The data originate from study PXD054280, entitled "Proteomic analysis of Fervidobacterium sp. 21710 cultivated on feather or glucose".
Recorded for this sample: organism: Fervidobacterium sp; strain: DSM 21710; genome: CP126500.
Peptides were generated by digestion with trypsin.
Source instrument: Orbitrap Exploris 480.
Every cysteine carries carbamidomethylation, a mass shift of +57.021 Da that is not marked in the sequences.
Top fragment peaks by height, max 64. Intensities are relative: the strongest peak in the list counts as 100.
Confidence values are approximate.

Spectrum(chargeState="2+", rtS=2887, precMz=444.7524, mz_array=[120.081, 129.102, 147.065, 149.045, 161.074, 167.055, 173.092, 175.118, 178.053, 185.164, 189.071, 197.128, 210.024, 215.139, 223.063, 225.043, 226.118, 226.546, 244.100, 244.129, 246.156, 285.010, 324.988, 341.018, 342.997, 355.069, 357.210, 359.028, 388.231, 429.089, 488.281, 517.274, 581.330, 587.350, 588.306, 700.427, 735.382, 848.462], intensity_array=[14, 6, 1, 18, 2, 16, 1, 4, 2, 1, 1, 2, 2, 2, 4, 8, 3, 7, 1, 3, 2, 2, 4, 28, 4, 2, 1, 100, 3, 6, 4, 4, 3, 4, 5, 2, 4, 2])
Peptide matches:
#1 GMLVIEAR	highly likely, 90%
Calculated mass: 887.4899 Da
Error: +0.4 ppm
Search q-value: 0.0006
Measured neutral mass: 887.490 Da
Order taken from the database: G1-M2, I5-E6
Annotation: 587.350 is y5, 175.118 is y1, 488.281 is y4, 700.427 is y6, 161.074 is a2, 246.156 is y2, 189.071 is b2
Probably mixed in: EIDKIFAENVR/3 at m/z 445.24, with 388.231 is y3, 517.274 is y4, 588.306 is y5, 735.382 is y6, 848.462 is y7